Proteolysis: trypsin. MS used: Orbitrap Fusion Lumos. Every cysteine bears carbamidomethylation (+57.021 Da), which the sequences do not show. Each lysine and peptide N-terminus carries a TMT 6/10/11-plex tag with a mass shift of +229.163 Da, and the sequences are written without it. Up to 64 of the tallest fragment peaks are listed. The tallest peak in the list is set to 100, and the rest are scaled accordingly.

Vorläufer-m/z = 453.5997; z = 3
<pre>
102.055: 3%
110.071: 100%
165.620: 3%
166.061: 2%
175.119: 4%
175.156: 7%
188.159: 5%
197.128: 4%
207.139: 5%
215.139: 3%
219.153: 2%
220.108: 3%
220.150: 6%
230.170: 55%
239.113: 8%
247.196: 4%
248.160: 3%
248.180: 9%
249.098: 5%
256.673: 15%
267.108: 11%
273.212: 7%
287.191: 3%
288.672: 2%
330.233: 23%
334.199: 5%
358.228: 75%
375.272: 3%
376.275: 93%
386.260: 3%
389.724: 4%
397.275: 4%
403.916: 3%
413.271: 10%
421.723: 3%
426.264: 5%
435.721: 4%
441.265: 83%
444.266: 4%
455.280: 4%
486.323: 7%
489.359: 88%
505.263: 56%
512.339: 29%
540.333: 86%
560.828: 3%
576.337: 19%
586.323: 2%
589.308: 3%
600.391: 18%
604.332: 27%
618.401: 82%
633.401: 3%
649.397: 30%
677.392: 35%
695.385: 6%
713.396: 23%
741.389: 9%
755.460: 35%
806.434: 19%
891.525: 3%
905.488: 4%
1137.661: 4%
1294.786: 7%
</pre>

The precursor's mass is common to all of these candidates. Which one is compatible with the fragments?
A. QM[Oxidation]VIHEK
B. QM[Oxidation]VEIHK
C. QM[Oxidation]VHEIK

C, which is QM[Oxidation]VHEIK. Matched ions (b and y): 5 for A, 5 for B and 9 for C.

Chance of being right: 0.99
Fragment matches: y1+ 376.275, y2+ 489.359, y3+ 618.401, y4+ 755.460, b1+ 358.228, b2+ 505.263, b3+ 604.332, b4+ 741.389, b5++ 435.721, y3-H2O+ 600.391, b2-CH4SO+ 441.265, b3-CH4SO+ 540.333, b3-H2O+ 586.323, b4-CH4SO+ 677.392, b5-CH4SO+ 806.434, a1+ 330.233, a3+ 576.337, a4+ 713.396, internal HE-CO 239.113, internal HE-H2O 249.098, internal HE 267.108, imm E 102.055, imm H 110.071, whole tag 230.170